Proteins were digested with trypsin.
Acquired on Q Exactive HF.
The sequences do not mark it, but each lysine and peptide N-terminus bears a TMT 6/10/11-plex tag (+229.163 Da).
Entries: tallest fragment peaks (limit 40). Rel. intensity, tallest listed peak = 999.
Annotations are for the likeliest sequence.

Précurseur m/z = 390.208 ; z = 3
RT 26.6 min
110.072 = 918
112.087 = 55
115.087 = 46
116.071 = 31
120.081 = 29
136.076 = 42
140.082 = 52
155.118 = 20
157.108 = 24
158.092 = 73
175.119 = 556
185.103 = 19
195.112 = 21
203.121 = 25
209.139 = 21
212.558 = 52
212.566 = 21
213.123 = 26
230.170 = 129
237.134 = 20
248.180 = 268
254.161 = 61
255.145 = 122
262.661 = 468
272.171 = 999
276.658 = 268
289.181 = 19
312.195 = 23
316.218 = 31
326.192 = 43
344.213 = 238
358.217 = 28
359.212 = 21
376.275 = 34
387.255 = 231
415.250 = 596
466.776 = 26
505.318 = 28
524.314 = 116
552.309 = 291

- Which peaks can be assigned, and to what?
  immonium H (110.072), immonium R-NH3 (112.087), y1-H2O (157.108), y1-NH3 (158.092), y1 (175.119), HV-CO internal (209.139), intact tag (230.170), HV internal (237.134), y2-H2O (254.161), y2-NH3 (255.145), y2 (272.171), b3++ (276.658), a1 (316.218), b4++ (326.192), b1 (344.213), a2 (387.255), b2 (415.250), a3 (524.314), b3 (552.309)

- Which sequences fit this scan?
  * NAHVMDPR | confident

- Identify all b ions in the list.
  b1, b2, b3 and b4.